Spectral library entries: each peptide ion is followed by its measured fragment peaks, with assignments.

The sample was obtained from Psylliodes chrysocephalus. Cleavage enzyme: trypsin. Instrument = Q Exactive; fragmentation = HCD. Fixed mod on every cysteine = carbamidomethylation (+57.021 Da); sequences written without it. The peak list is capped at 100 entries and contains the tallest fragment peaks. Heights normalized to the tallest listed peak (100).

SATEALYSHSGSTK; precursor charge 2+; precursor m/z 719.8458
108.709 <16.5%>;
114.264 <15.1%>;
120.081 <19.7%>;
125.155 <17.9%>;
129.102 <80.4%> = y1-H2O;
130.087 <16.8%> = y1-NH3;
131.081 <61.5%> = a2;
147.113 <32.8%> = y1;
159.076 <34.8%> = b2;
175.119 <26.6%>;
200.745 <18.3%>;
204.133 <38.8%>;
205.203 <17.5%>;
213.088 <19.5%>;
224.259 <20.6%>;
242.113 <25.1%> = b3-H2O;
251.103 <70.3%>;
260.124 <28.5%> = b3;
279.095 <20.9%>;
302.134 <33.9%> = internal ATE;
305.121 <19.6%>;
314.232 <15.6%>;
351.202 <26.5%>;
401.097 <19.4%>;
442.190 <21.2%> = b5-H2O;
479.246 <26.5%> = y5;
487.720 <33.9%>;
525.770 <24.9%> = y10 2+;
580.262 <30.5%>;
581.275 <25.8%> = y11-H2O 2+;
608.278 <22.5%>;
640.810 <31.2%> = y12 2+;
641.290 <68.2%>;
655.268 <18.6%>;
661.789 <27.9%>;
703.335 <37.5%> = y7;
710.796 <21.1%>;
711.307 <28.8%>;
711.806 <72.4%>;
745.333 <18.1%>;
816.371 <25.7%>;
837.372 <29.4%>;
866.397 <100.0%> = y8;
974.423 <28.9%>;
979.484 <83.3%> = y9;
1050.519 <74.0%> = y10;
1101.314 <16.6%>;
1181.511 <18.0%>
Confidence: 99%

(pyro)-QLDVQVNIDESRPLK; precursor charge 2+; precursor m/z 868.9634
120.081 <5.7%>;
129.102 <9.9%> = y1-H2O;
130.067 <1.8%>;
130.087 <6.4%> = y1-NH3;
131.118 <2.1%>;
133.043 <1.9%>;
136.076 <8.7%>;
147.113 <12.5%> = y1;
175.119 <4.8%>;
178.064 <4.4%>;
183.113 <3.7%>;
187.108 <13.0%> = internal DV-CO;
188.104 <4.2%>;
197.129 <3.7%> = a2;
198.088 <3.7%>;
200.139 <10.7%> = internal VQ-CO;
201.124 <1.7%>;
211.107 <1.8%>;
211.144 <1.7%> = internal PL;
212.103 <5.4%>;
215.102 <4.6%> = internal DV;
216.098 <11.0%>;
225.123 <7.1%> = b2;
228.134 <23.1%> = internal VQ;
274.120 <7.6%>;
294.181 <4.9%>;
301.185 <3.9%>;
311.172 <5.3%>;
312.155 <2.1%> = a3;
325.150 <4.3%>;
327.202 <1.8%> = internal VQV;
329.182 <7.5%>;
340.150 <32.7%> = b3;
340.194 <1.9%>;
342.178 <8.3%> = internal QVN;
343.160 <11.1%> = internal DVQ;
346.175 <1.8%>;
357.250 <19.2%> = y3;
411.224 <83.4%> = a4;
438.234 <1.8%>;
439.218 <91.1%> = b4;
456.245 <12.0%> = internal LDVQ;
486.198 <1.9%>;
513.351 <4.9%> = y4;
536.301 <3.3%>;
549.263 <4.1%> = b5-H2O;
567.278 <43.0%> = b5;
585.828 <10.1%> = y10 2+;
600.383 <16.8%> = y5;
640.845 <8.5%>;
641.348 <15.9%> = y11-NH3 2+;
649.858 <16.3%> = y11 2+;
666.345 <24.3%> = b6;
699.393 <17.2%> = y12 2+;
702.377 <1.8%>;
711.414 <3.3%> = y6-H2O;
729.426 <24.3%> = y6;
748.861 <4.6%>;
756.904 <2.2%> = y13 2+;
757.408 <5.7%>;
826.442 <3.9%> = y7-H2O;
827.427 <2.1%> = y7-NH3;
844.452 <46.4%> = y7;
851.942 <1.8%>;
854.443 <1.8%>;
859.956 <4.8%> = p-H2O 2+;
860.457 <16.2%> = p-NH3 2+;
872.861 <1.8%>;
890.920 <3.6%>;
893.468 <7.2%> = b8;
894.484 <1.8%>;
943.482 <7.7%>;
957.539 <23.7%> = y8;
983.477 <1.7%>;
997.443 <5.2%>;
1019.455 <9.7%>;
1037.532 <1.7%>;
1039.552 <6.9%>;
1042.553 <3.3%>;
1053.565 <1.9%> = y9-H2O;
1054.552 <13.6%> = y9-NH3;
1071.580 <100.0%> = y9;
1072.322 <1.9%>;
1082.539 <3.6%>;
1096.516 <4.2%>;
1152.631 <4.7%> = y10-H2O;
1153.618 <6.0%> = y10-NH3;
1170.647 <54.9%> = y10;
1181.616 <2.1%>;
1259.567 <3.4%>;
1280.691 <1.8%> = y11-H2O;
1281.677 <8.6%> = y11-NH3;
1283.664 <1.7%>;
1298.705 <22.0%> = y11;
1380.694 <7.5%>;
1381.665 <6.8%>;
1382.687 <3.7%>;
1406.632 <2.2%>;
1590.815 <1.9%> = b14;
1591.822 <2.0%> = b14 isotope
Confidence: 99%